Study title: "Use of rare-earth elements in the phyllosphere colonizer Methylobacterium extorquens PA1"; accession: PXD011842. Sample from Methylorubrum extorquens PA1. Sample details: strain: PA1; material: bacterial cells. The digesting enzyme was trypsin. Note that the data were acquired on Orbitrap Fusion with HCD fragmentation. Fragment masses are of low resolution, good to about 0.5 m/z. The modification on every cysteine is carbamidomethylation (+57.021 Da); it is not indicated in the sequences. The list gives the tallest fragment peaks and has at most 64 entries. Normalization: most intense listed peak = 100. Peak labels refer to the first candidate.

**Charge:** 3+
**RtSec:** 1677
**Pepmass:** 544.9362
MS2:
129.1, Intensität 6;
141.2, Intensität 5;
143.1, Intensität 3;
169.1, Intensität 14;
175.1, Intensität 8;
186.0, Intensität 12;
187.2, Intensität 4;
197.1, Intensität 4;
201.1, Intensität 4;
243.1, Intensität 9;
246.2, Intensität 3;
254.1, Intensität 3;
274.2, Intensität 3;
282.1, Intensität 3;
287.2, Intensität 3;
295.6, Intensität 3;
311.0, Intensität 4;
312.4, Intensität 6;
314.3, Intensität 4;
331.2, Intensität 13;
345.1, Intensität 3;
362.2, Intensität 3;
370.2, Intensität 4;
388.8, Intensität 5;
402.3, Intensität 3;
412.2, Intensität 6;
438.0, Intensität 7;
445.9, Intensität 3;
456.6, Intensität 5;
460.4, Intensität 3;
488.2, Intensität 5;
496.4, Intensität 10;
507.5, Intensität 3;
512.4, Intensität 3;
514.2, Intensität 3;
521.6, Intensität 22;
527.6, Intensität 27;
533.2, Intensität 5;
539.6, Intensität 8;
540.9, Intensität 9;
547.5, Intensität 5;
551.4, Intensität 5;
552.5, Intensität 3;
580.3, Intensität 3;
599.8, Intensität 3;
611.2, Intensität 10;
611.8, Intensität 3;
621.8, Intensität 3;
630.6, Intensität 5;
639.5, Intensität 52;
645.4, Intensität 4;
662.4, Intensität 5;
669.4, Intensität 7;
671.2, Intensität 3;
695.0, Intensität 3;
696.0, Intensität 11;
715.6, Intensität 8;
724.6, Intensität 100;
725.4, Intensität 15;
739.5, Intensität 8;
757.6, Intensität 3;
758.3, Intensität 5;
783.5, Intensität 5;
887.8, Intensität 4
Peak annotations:
| m/z | ion |
|---|---|
| 175.1 | y1+ |
| 331.2 | y2+ |
| 662.4 | y5+ |
| 496.4 | y8++ |
| 611.2 | y10++ |
| 639.5 | y11++ |
| 696.0 | y12++ |
| 724.6 | y13++ |
| 186.0 | b2+ |
| 243.1 | b3+ |
| 514.2 | b6+ |
| 169.1 | b2-NH3+ |
Top hit: GQGLGTQTLDDESRR (0.99)
Modifications: none
Elemental formula: C64H109N23O27
Theoretical neutral mass: 1631.7863 Da
Backbone bonds with an ion: 9 of 14
Measured neutral mass: 1631.787 Da